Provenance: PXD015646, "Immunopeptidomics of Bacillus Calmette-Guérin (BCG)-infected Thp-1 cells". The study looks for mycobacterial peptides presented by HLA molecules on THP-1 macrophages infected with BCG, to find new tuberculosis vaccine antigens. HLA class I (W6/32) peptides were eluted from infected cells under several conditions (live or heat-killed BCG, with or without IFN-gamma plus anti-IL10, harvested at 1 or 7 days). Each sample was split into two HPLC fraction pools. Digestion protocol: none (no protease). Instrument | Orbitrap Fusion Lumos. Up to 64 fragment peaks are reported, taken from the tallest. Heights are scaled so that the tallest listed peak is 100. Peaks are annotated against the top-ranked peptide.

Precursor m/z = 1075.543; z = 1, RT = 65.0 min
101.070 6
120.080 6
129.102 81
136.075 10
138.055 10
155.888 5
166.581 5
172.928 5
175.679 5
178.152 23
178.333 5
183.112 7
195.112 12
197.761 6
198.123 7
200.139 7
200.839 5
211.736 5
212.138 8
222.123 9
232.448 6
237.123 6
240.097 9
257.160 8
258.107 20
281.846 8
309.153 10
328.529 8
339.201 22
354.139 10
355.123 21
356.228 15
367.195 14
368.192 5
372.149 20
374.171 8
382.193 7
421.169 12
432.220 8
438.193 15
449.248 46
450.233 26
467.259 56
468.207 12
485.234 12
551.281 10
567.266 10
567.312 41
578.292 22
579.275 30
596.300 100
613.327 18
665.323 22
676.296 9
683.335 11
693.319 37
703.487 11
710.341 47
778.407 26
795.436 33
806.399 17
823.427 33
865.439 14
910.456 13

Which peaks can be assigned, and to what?
y7: 865.439
b3: 339.201
b4: 467.259
b5: 596.300
b6: 710.341
b7: 823.427
b8: 910.456
b4-18: 449.248
b4-17: 450.233
b5-18: 578.292
b5-17: 579.275
b6-17: 693.319
b7-17: 806.399
a2: 183.112
a7: 795.436
int. QE-18: 240.097
int. KQ: 257.160
int. QE: 258.107
int. QEN-18: 354.139
int. VKQ: 356.228
int. QEN: 372.149
int. QENI: 485.234
imm Q: 101.070
imm F: 120.080

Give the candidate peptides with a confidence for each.
[Gln->pyro-Glu]-QVKQENISF [very high]

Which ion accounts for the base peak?
The ion b5 accounts for m/z 596.300: the first 5 residues (QVKQE), charge 1+.

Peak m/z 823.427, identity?
At m/z 823.427 the ion is b7, which denotes the first 7 residues (QVKQENI), charge 1+.